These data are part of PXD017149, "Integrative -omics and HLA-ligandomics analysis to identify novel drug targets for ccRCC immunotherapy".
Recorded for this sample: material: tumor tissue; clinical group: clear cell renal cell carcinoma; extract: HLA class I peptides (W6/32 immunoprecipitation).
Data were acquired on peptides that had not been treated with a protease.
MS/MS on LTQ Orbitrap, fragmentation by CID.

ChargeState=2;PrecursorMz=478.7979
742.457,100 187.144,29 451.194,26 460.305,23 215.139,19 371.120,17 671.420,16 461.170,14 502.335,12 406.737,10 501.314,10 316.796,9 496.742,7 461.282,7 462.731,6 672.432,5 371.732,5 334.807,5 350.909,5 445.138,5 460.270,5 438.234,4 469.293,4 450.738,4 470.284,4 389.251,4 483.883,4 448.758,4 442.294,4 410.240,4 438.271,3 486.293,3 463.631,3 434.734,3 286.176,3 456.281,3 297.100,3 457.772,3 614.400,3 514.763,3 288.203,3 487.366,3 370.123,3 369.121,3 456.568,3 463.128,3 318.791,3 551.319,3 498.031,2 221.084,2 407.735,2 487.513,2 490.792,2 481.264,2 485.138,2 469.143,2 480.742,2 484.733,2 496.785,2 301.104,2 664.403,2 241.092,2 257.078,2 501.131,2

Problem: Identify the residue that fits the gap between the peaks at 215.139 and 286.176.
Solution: Peak-to-peak difference 71.037; matches alanine (A), residue mass 71.037.

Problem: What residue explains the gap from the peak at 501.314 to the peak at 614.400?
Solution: The gap comes to 113.086. The residue that fits is leucine or isoleucine (L/I), residue mass 113.084.

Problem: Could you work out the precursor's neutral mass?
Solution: It is 955.581 Da, since (m/z − 1.00728) × 2 gives that value.

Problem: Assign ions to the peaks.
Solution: 288.20 -> y2 | 501.31 -> y4 | 614.40 -> y5 | 671.42 -> y6 | 742.46 -> y7 | 371.73 -> y7(2+) | 215.14 -> b2 | 286.18 -> b3 | 456.28 -> b5 | 438.27 -> b5-H2O | 187.14 -> a2 | 470.28 -> prec-NH3(2+)

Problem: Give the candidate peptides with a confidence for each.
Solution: TIAGLNVLR [confident, 99%]